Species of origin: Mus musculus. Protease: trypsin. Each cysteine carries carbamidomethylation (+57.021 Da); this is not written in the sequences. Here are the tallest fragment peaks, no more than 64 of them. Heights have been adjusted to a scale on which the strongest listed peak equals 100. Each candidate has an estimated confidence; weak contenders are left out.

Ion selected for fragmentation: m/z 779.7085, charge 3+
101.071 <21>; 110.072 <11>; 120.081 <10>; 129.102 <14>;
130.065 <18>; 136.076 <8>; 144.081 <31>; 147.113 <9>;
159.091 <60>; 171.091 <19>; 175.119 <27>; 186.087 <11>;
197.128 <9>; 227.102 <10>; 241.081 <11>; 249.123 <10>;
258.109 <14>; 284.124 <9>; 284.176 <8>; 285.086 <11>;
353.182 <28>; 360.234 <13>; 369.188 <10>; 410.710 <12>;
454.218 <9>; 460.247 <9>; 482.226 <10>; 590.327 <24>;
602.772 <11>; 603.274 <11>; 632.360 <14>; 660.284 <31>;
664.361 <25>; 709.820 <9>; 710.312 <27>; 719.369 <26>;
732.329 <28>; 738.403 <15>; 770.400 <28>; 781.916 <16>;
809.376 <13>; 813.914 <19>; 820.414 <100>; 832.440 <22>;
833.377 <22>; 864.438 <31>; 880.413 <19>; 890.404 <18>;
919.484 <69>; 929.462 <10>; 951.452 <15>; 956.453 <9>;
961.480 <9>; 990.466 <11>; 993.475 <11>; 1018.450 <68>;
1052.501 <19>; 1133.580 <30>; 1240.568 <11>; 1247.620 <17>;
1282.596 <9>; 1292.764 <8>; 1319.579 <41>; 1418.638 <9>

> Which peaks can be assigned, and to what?
175.119,y1 +R
360.234,y3 +GK
590.327,y5 +TE
719.369,y6 +E
820.414,y7 +T
410.710,y7 2+
919.484,y8 +V
460.247,y8 2+
1133.580,y10 +DV
369.188,b3 +RPD
732.329,b6 +FSE
833.377,b7 +T
890.404,b8 +G
1018.450,b9 +Q
602.772,b10 2+ +W
1319.579,b11 +D
660.284,b11 2+
1418.638,b12 +V
709.820,b12 2+
990.466,a9
186.087,internal GQ
101.071,immonium Q
120.081,immonium F
159.091,immonium W
603.274,b10 2+ iso1

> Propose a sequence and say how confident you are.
{"RPDFSETGQWDVVTETEGKR": "99%"}
Further peaks fit a co-eluting peptide: EFTETAAVFEDGSR, 2+, precursor 779.85. Ions: y6 710.312, y7 809.376, y8 880.413, y9 951.452, y10 1052.501, y12 1282.596